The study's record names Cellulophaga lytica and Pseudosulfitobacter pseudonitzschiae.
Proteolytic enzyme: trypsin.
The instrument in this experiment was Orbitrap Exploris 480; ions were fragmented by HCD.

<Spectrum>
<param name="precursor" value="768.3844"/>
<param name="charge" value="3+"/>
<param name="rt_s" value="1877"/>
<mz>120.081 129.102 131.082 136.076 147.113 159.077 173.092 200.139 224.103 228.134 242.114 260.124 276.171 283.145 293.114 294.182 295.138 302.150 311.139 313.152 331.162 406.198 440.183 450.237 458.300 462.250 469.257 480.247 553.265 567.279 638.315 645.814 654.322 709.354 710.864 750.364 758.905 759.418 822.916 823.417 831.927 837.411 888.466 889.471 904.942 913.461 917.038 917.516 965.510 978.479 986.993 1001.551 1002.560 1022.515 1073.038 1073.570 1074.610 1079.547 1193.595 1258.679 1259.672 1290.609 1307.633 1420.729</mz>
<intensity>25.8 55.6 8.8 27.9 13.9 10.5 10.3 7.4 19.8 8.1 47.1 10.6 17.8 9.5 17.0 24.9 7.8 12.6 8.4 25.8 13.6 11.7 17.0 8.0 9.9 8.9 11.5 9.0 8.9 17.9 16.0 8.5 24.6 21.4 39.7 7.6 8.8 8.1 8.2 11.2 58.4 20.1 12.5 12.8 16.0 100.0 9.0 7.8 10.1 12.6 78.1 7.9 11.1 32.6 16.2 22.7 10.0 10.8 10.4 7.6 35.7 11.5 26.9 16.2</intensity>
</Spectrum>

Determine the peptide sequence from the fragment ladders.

Precursor m/z 768.3844, charge 3+, neutral mass 2302.131 Da.

y-ion ladder, read starting at the C-terminus, from H2O plus a proton (19.018):
y1 147.113: +128.095 = K
y2 294.182: +147.069 = F
y? 480.247: +186.065 = tentatively W, or A + D, or E + G, order unknown
y? 567.279: +87.032 = S
y? 638.315: +71.036 = A
y? 709.354: +71.039 = A
y? 837.411: +128.057 = Q
y? 965.510: +128.099 = K
y? 1079.547: +114.037 = N
y? 1193.595: +114.048 = N
y? 1307.633: +114.038 = N
y? 1420.729: +113.096 = L/I
Delta mass, final y ion to intact peptide (MH+): 882.41 = a gap of unknown composition

We read the b series from the N-terminus, starting from a proton (1.007):
b2 159.077: +158.070 = tentatively A + S, or G + T, order unknown
b3 260.124: +101.047 = T
b4 331.162: +71.038 = A

Joining the ladders at b 331.162 and y 1420.729: 552.25 = a gap of unknown composition

Partial sequence: [158.070]TA[552.25]LNNNKQAAS[186.065]FK. Any L could be I.

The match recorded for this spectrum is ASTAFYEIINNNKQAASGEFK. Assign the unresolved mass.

AS weighs 158.069, for the gap of 158.070.
FYEI weighs 552.258, for the gap of 552.25.
GE weighs 186.064, for the gap of 186.065.
Whole peptide: calculated 2302.123 Da, measured 2302.131.

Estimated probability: 99%
Fragment annotation:
120.081 → F immonium
129.102 → y1-H2O
131.082 → a2
136.076 → Y immonium
147.113 → y1
159.077 → b2
173.092 → int TA
200.139 → int IN-CO
228.134 → int IN
242.114 → b3-H2O
260.124 → b3
276.171 → y2-H2O
283.145 → int FY-CO
293.114 → int YE
294.182 → y2
311.139 → int FY
313.152 → b4-H2O
331.162 → b4
406.198 → y3-NH3
440.183 → int FYE
480.247 → y4
553.265 → int FYEI
567.279 → y5
638.315 → y6
645.814 → y12-NH3^2
654.322 → y12^2
709.354 → y7
710.864 → y13^2
822.916 → y15-H2O^2
823.417 → y15-NH3^2
831.927 → y15^2
837.411 → y8
904.942 → y16-NH3^2
913.461 → y16^2
965.510 → y9
986.993 → y17^2
1022.515 → y18^2
1073.038 → y19^2
1079.547 → y10
1193.595 → y11
1290.609 → y12-NH3
1307.633 → y12
1420.729 → y13